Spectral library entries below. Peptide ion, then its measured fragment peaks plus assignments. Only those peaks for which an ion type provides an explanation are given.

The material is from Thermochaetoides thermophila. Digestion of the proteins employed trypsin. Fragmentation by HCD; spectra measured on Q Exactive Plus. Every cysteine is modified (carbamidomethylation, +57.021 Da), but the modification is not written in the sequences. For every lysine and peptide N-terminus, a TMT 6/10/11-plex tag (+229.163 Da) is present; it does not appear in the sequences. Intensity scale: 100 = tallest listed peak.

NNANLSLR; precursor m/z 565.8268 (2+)
175.119;100 y1
230.170;96 whole tag
843.452;88 b6
557.315;86 p-NH3²⁺
643.335;86 b4
756.420;59 b5
787.442;37 y7
556.821;34 p-H2O²⁺
825.443;33 b6-H2O
529.292;29 b3
344.213;28 b1
956.538;24 b7
271.176;24 y2-NH3
458.256;21 b2
158.092;19 y1-NH3
673.398;19 y6
728.427;15 a5
928.539;13 a7
938.532;12 b7-H2O
358.205;12 y3-NH3
602.362;10 y5
375.234;9 y3
815.454;9 a6
112.087;9 immonium R-NH3
Estimated confidence: secure, 99%

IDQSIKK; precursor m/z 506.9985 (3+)
230.170;100 whole tag
531.357;82 y5²⁺
458.281;67 b2
588.871;51 y6²⁺
376.275;32 y1
343.253;21 b1
500.994;16 p-H2O³⁺
315.259;15 a1
786.456;14 b5
467.327;13 y4²⁺
586.337;12 b3
673.369;11 b4
572.861;10 b6²⁺ M+1
522.848;10 y5-NH3²⁺
572.362;9 b6²⁺
733.533;9 y2
367.271;8 y2²⁺
Estimated confidence: secure, 99%